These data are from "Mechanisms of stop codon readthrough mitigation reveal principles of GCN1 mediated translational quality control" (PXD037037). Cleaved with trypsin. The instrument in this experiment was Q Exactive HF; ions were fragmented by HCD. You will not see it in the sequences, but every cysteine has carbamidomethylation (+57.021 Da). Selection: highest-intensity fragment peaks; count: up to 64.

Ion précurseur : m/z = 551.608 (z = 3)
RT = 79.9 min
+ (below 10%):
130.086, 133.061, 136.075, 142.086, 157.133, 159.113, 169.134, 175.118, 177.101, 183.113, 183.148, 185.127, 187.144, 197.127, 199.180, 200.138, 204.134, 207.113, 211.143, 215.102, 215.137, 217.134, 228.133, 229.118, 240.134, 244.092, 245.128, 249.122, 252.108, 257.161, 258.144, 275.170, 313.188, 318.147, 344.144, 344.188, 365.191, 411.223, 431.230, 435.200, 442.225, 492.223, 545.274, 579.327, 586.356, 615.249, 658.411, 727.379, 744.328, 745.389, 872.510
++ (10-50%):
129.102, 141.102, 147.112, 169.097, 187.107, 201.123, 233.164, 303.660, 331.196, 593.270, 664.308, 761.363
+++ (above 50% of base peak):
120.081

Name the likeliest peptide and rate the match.
  (+42.01)-M(+15.99)KLNISFPATGCQK (0.99)

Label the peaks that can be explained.
147.11 -> y1 | 275.17 -> y2 | 435.20 -> y3 | 492.22 -> y4 | 593.27 -> y5 | 664.31 -> y6 | 761.36 -> y7 | 318.15 -> b2 | 431.23 -> b3 | 545.27 -> b4 | 745.39 -> b6 | 129.10 -> y1-H2O | 130.09 -> y1-NH3 | 257.16 -> y2-H2O | 258.14 -> y2-NH3 | 744.33 -> y7-NH3 | 207.11 -> b3-H2O(2+) | 727.38 -> b6-H2O | 141.10 -> PA-CO internal | 169.10 -> PA internal | 183.11 -> IS-H2O internal | 200.14 -> LN-CO internal | 201.12 -> IS internal | 217.13 -> FP-CO internal | 228.13 -> LN internal | 245.13 -> FP internal | 120.08 -> imm F

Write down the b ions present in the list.
b2, b3, b4 and b6.